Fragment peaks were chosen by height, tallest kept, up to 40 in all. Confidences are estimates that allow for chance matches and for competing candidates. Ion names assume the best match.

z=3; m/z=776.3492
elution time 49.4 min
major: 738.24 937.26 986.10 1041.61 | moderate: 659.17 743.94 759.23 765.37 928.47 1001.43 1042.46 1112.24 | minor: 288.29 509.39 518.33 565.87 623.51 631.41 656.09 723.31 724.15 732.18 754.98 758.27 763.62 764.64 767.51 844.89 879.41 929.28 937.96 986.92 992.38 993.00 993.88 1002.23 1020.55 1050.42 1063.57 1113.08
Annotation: y2 +IR at 288.29 | y4 +TE at 518.33 | y5 +I at 631.41 | y6 +K at 759.23 | y8 2+ +EE at 509.39 | y9 2+ +I at 565.87 | y10 2+ +D at 623.51 | y11 2+ +A at 659.17 | y12 2+ +E at 723.31 | y14 2+ +DQ at 844.89 | y15 2+ +S(+79.97) at 928.47 | y16 2+ +D at 986.10 | y17 2+ +E at 1050.42 | y18 3+ +L at 738.24 | b17 2+ at 1020.55 | y15-H3PO4 2+ at 879.41 | y16-H3PO4 2+ at 937.26 | y17-H3PO4 2+ at 1001.43 | y17-H2O 2+ at 1041.61 | precursor-H3PO4 3+ at 743.94
Proposed sequence: NLEDS(+79.97)DQEADIEEKITEIR
How sure: secure
PTMs: phosphorylation on S5
Calculated monoisotopic mass: 2326.0213 Da
Error: +1.9 ppm
Explained intensity: 72%
Bonds covered: 14 of 18
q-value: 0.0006
From protein: Single-pass membrane and coiled-coil domain-containing protein 2 (Smco2, Q9DA21)
Location: 174-192
Organism: Mus musculus
Residues whose order the peaks leave open: D6-Q7, T16-E17, I18-R19

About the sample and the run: Organism of origin: Mus musculus. Experimental condition: run type: fraction series; material: testis; extract: phosphopeptides, SCX-IMAC enrichment; fraction: 7. The proteins were cleaved with trypsin. MS2 spectra: CID, acquired on LTQ Orbitrap. Fragment masses are of low resolution, good to about 0.5 m/z.